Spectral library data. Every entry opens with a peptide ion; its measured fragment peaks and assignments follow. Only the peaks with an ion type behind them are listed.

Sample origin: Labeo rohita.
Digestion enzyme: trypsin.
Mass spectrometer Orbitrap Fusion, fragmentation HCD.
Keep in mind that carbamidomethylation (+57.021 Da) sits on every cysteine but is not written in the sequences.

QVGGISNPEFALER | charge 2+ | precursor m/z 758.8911
• 1289.637 → 98 [y12+]
• 1232.619 → 12 [y11+]
• 1175.597 → 11 [y10+]
• 1062.512 → 90 [y9+]
• 975.476 → 59 [y8+]
• 861.439 → 100 [y7+]
• 750.379 → 64 [p-H2O++ iso1]
• 749.879 → 60 [p-H2O++]
• 638.321 → 9 [b7-H2O+]
• 635.345 → 14 [y5+]
• 525.264 → 10 [b6-NH3+]
• 488.276 → 14 [y4+]
• 438.233 → 14 [b5-NH3+]
• 342.175 → 10 [b4+]
• 325.148 → 27 [b4-NH3+]
• 324.163 → 14 [b4-H2O+]
• 268.127 → 9 [b3-NH3+]
• 258.143 → 18 [internal-GIS]
• 228.132 → 28 [b2+]
• 211.106 → 11 [b2-NH3+]
• 210.121 → 14 [b2-H2O+]
• 200.137 → 75 [a2+]
• 175.117 → 20 [y1+]
P(correct): 0.99

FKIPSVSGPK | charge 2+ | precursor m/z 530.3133
• 784.449 → 34 [y8+]
• 671.366 → 100 [y7+]
• 574.316 → 6 [y6+]
• 448.251 → 10 [b9-H2O++]
• 389.251 → 29 [b3+]
• 388.213 → 4 [y4+]
• 371.243 → 5 [b3-H2O+]
• 301.184 → 4 [y3+]
• 284.158 → 15 [y3-NH3+]
• 276.168 → 37 [b2+]
• 244.163 → 7 [y2+]
• 244.128 → 6 [internal-VSG]
• 147.112 → 12 [y1+]
• 130.085 → 8 [y1-NH3+]
• 129.101 → 72 [y1-H2O+]
• 120.079 → 25 [imm F]
P(correct): 0.99

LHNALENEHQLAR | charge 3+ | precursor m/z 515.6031
• 1109.561 → 18 [y9+]
• 996.476 → 38 [y8+]
• 867.435 → 27 [y7+]
• 647.826 → 46 [y11++]
• 639.309 → 12 [y11-NH3++]
• 624.352 → 36 [y5+]
• 590.805 → 20 [y10++]
• 555.284 → 27 [y9++]
• 498.743 → 17 [y8++]
• 490.237 → 12 [y8-NH3++]
• 487.296 → 46 [y4+]
• 478.238 → 81 [y12+++ iso1]
• 477.905 → 73 [y12+++]
• 436.223 → 31 [b4+]
• 365.187 → 28 [b3+]
• 359.239 → 28 [y3+]
• 312.681 → 27 [y5++]
• 299.170 → 21 [internal-NAL]
• 251.149 → 99 [b2+]
• 246.154 → 21 [y2+]
• 223.154 → 39 [a2+]
• 175.118 → 65 [y1+]
• 158.092 → 25 [y1-NH3+]
• 110.070 → 100 [imm H]
• 102.054 → 24 [imm E]
P(correct): 0.99

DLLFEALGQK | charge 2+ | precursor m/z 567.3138
• 905.504 → 33 [y8+]
• 792.419 → 66 [y7+]
• 645.351 → 35 [y6+]
• 627.341 → 6 [y6-H2O+]
• 516.308 → 17 [y5+]
• 445.274 → 11 [y4+]
• 388.195 → 4 [y7-NH3++]
• 348.151 → 7 [internal-FEA]
• 342.200 → 10 [b3+]
• 332.191 → 17 [y3+]
• 277.118 → 5 [internal-FE]
• 261.157 → 9 [internal-LF]
• 233.163 → 9 [internal-LF-CO]
• 229.116 → 55 [b2+]
• 227.175 → 4 [internal-LL]
• 201.122 → 100 [a2+]
• 199.179 → 5 [internal-LL-CO]
• 147.112 → 5 [y1+]
• 129.101 → 8 [y1-H2O+]
• 120.080 → 17 [imm F]
P(correct): 0.99

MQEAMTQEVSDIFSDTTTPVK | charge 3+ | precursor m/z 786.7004
• 1310.636 → 47 [y12+]
• 1223.597 → 37 [y11+]
• 1108.584 → 26 [y10+]
• 995.493 → 100 [y9+]
• 949.372 → 27 [b8+]
• 848.427 → 58 [y8+]
• 761.399 → 33 [y7+]
• 612.311 → 23 [y11++]
• 591.220 → 25 [b5+]
• 460.181 → 17 [b4+]
• 444.279 → 15 [y4+]
• 359.152 → 20 [internal-TQE]
• 343.231 → 55 [y3+]
• 260.106 → 24 [b2+]
• 147.112 → 34 [y1+]
• 129.101 → 27 [y1-H2O+]
• 120.080 → 51 [imm F]
• 104.052 → 17 [imm M]
• 102.054 → 16 [imm E]
• 101.069 → 15 [imm Q]
P(correct): 0.99

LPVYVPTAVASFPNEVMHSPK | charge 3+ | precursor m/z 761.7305
• 1343.629 → 22 [y12+]
• 1272.591 → 23 [y11+]
• 1185.556 → 13 [y10+]
• 1080.597 → 8 [b11-H2O+]
• 1038.492 → 100 [y9+]
• 940.531 → 7 [b9+]
• 856.419 → 39 [y16++]
• 847.916 → 9 [y16-NH3++]
• 841.469 → 19 [b8+]
• 599.295 → 13 [y5+]
• 593.288 → 13 [y10++]
• 572.339 → 25 [b5+]
• 544.346 → 11 [a5+]
• 519.752 → 38 [y9++]
• 473.270 → 19 [b4+]
• 459.256 → 27 [internal-PVYV]
• 440.246 → 11 [internal-PTAVA]
• 369.210 → 24 [internal-VPTA]
• 360.189 → 40 [internal-PVY]
• 331.195 → 17 [y3+]
• 310.210 → 19 [b3+]
• 270.143 → 19 [internal-PTA]
• 244.163 → 13 [y2+]
• 242.148 → 7 [internal-AVA]
• 211.142 → 22 [b2+]
• 183.147 → 21 [a2+]
• 147.111 → 21 [y1+]
• 136.074 → 19 [imm Y]
• 129.101 → 11 [y1-H2O+]
• 120.079 → 54 [imm F]
• 102.054 → 24 [imm E]
P(correct): 0.99